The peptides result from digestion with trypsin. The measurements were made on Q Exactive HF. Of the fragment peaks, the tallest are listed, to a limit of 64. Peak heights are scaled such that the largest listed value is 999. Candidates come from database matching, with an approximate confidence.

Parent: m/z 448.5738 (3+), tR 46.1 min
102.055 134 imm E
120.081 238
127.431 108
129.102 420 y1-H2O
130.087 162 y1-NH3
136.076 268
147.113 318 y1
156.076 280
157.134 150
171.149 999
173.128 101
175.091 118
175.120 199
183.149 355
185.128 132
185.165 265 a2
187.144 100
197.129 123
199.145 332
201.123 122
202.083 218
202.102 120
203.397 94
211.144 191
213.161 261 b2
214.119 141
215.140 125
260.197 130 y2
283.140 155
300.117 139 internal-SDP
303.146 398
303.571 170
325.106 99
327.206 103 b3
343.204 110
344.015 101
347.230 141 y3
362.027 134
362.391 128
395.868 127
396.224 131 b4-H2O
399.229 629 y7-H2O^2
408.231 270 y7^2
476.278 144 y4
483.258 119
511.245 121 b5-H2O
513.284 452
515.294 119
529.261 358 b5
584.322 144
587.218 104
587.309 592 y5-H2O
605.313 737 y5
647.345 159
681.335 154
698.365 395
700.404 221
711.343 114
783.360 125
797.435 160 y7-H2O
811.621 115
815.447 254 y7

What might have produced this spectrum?
IVNSDPIEESIK, probability 0.99

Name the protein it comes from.
Peroxisomal bifunctional enzyme (EHHADH, A0AAA9SND8), residues 172 to 183.

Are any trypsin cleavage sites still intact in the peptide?
Missed cleavages: none.